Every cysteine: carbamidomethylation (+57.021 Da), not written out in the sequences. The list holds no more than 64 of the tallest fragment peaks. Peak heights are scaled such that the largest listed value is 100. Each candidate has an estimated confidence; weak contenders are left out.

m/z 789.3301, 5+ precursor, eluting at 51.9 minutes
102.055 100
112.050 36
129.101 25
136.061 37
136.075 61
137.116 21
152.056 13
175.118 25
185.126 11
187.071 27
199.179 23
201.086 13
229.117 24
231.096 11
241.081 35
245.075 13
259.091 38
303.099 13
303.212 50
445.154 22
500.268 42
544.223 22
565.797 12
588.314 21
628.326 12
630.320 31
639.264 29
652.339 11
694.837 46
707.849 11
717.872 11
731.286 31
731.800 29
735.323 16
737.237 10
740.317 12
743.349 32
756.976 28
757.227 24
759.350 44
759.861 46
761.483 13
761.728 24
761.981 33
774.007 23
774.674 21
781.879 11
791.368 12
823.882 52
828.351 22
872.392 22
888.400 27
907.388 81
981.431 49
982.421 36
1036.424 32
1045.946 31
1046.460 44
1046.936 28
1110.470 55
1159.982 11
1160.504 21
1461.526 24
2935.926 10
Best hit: KEEIQDEEDDDDYVEEGEEEEEEEEGGLRGEKR, near certain
Modifications: none
Formula: C158H240N42O76
Calculated monoisotopic mass: 3941.6206 Da
Precursor mass error: -1.6 ppm
Explained intensity: 43%
Backbone bonds with an ion: 16 of 32
Source protein: Acidic leucine-rich nuclear phosphoprotein 32 family member E (ANP32E, Q9BTT0)
Position in protein: 223-255
Protein's organism: Homo sapiens
Observed mass: 3941.614 Da
Fragment annotation:
  175.118 y(1)
  303.212 y(2)
  565.797 y(10) 2+
  630.320 y(11) 2+
  694.837 y(12) 2+
  759.350 y(13) 2+
  823.882 y(14) 2+
  888.400 y(15) 2+
  981.431 y(17) 2+
  1045.946 y(18) 2+
  1110.470 y(19) 2+
  500.268 b(4)
  628.326 b(5)
  743.349 b(6)
  872.392 b(7)
  1461.526 b(12)
  731.286 b(12) 2+
  445.154 internal EEGE
  102.055 imm E
  136.075 imm Y

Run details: This sample is of Homo sapiens origin. Sample details: extract: whole proteome; method: triplex SILAC (light/medium/heavy), basic reversed-phase fractionation, Q Exactive; silac mix: light lenalidomide 1 uM, medium lenalidomide 10 uM, heavy DMSO; fraction: A. Precursor fragmentation: HCD.